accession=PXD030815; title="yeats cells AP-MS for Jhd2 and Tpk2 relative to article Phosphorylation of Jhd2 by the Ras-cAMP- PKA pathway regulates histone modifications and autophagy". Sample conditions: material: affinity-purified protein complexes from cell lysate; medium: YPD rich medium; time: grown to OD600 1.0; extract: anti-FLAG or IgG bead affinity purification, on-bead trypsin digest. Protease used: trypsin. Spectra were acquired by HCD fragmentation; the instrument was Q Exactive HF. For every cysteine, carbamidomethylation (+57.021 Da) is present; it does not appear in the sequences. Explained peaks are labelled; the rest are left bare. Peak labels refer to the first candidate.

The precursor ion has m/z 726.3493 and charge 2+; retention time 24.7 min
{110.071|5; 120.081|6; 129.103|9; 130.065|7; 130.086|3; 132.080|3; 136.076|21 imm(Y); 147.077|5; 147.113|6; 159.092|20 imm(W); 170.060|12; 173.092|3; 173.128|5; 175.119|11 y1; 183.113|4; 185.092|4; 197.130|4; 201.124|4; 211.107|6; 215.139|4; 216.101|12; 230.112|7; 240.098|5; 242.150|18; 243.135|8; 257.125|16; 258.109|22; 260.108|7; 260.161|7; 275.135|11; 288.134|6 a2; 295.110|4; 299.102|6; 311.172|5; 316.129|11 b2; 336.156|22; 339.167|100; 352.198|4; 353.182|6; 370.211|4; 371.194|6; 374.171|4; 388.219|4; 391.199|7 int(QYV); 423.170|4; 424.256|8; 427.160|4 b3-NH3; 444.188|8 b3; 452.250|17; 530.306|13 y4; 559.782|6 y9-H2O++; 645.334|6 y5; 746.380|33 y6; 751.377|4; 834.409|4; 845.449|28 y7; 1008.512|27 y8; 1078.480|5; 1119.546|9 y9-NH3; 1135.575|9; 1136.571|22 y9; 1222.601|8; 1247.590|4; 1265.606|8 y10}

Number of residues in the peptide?
Residues: 11.

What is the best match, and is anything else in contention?
WEQYVTDNLQR [firm]

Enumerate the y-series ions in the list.
y1, y4, y5, y6, y7, y8, y9 and y10.

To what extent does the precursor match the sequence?
Error in ppm: 0.0 (calculated m/z 726.3493).

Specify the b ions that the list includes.
b2 and b3.

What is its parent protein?
Alanine/arginine aminopeptidase (AAP1, P37898), residues 344 to 354.